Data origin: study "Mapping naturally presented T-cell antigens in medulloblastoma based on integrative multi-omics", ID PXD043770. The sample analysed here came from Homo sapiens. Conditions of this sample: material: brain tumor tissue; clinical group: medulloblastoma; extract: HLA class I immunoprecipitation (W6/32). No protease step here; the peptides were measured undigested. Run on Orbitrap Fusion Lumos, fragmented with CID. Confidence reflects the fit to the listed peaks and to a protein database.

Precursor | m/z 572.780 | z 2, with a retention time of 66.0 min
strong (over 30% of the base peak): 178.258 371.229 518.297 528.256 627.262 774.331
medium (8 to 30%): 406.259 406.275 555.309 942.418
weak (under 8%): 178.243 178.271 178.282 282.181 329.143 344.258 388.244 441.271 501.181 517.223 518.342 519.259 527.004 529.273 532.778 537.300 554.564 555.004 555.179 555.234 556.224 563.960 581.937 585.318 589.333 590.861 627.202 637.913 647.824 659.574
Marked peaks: 371.229 [y4], 518.297 [y5], 589.333 [y6], 556.224 [b5], 627.262 [b6], 774.331 [b7], 942.418 [b9], 282.181 [internal PAL]
Peptide call: VDDPEAFPALA (prob. 90%)
Modified residues: none
Chemical formula: C52H77N11O18
Calculated monoisotopic mass: 1143.5448 Da
Share of listed intensity explained: 53%
Bond coverage: 4 of 10
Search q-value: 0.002
From protein: SERPINE1 mRNA-binding protein 1 (SERBP1, Q8NC51)
Residues: 398-408
Organism: Homo sapiens